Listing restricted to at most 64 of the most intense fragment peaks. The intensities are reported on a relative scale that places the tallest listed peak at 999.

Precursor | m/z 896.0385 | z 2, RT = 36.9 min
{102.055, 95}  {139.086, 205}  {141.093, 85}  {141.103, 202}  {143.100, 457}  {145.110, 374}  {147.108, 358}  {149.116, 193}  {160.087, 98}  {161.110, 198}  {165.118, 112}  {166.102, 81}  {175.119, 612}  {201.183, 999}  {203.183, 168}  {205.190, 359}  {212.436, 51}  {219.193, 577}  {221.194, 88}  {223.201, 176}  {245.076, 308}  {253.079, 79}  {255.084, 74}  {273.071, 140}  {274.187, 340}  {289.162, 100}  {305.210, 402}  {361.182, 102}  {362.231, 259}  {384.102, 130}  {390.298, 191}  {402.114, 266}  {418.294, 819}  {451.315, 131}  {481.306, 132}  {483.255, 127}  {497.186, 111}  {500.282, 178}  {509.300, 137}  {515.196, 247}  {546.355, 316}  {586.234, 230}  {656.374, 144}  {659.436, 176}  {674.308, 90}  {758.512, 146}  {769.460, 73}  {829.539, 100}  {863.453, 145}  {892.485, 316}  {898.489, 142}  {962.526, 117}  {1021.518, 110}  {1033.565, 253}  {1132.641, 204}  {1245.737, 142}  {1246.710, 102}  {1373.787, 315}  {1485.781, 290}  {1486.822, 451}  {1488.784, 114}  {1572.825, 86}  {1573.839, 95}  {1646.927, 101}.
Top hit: [+304.2054]-IQLVAVSYIPEVR 0.99
Mods: an iTRAQ 8-plex tag on the N-terminus
Chemical formula: C76[13C]7H139N20[15N]O22
Cleavages seen: 9 of 12
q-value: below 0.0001
Residues whose order the peaks leave open: S7-I9, P10-E11
Ion assignments:
- b1, 418.294
- y1, 175.119
- whole tag, 305.210
- y2, 274.187
- b2, 546.355
- y12, 1373.787
- y9, 1033.565
- y10, 1132.641
- a1, 390.298
- y4, 500.282
- b3, 659.436
- b4, 758.512
- y7, 863.453
- y11, 1245.737
- y4-17, 483.255
- y8, 962.526
- b5, 829.539
- E immonium, 102.055

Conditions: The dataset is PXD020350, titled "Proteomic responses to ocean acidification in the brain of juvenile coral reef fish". Sample from Acanthochromis polyacanthus. Conditions of this sample: material: whole brain; time: juvenile, 5 weeks old; extract: protein, tryptic peptides, SCX fractionated; mixed channels: control and elevated CO2 (short-term, long-term, inter-generational) for sensitive and tolerant parental phenotypes. Protease: trypsin. Acquisition was done on Q Exactive HF.